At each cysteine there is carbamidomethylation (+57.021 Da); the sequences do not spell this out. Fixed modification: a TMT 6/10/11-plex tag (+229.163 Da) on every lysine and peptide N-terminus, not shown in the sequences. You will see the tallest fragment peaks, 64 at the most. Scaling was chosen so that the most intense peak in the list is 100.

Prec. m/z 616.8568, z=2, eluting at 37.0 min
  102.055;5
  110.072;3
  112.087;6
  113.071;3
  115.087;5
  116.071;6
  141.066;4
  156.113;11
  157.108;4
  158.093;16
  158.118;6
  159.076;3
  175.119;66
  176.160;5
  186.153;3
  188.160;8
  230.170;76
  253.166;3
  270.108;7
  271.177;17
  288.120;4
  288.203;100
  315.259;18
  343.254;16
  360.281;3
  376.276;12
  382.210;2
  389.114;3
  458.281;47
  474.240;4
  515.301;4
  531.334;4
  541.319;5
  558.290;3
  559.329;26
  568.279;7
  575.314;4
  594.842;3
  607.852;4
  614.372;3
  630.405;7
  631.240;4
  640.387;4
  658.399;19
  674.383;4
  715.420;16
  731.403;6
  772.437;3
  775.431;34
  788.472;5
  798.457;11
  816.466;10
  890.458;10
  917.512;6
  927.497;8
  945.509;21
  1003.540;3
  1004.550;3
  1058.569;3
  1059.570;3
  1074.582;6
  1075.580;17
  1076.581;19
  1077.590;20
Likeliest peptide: IDTVGTEIR
Confidence in the match: 0.99
Other candidates: none found
Calculated monoisotopic mass: 1231.6975 Da
Mass error: +1.2 ppm
Matched intensity: 77%
Observed mass: 1231.699 Da
Stretches of unproven order: none
Peak identities:
- y2, 288.203
- cleaved tag, 230.170
- y1, 175.119
- b2, 458.281
- y7, 775.431
- b3, 559.329
- b7, 945.509
- b4, 658.399
- a1, 315.259
- y2-NH3, 271.177
- b5, 715.420
- y1-NH3, 158.093
- b1, 343.254
- b6-H2O, 798.457
- b6, 816.466
- y8, 890.458
- b7-H2O, 927.497
- internal GTE-H2O, 270.108
- a4, 630.405
- immonium R-NH3, 112.087
- a7, 917.512
- immonium E, 102.055
- a6, 788.472
- b3-H2O, 541.319
- internal GT-H2O, 141.066
- y5, 575.314
- y1-H2O, 157.108
- b4-H2O, 640.387
- y6, 674.383
- internal GTE, 288.120
- a3, 531.334
- p-H2O²⁺, 607.852
- y5-NH3, 558.290
- internal GT, 159.076

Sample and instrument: Species sampled: Mus musculus. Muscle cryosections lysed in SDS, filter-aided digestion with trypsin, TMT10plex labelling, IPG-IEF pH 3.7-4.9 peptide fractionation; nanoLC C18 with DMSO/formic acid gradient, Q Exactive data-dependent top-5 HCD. Cleaved with trypsin. Which instrument and fragmentation? Q Exactive and HCD.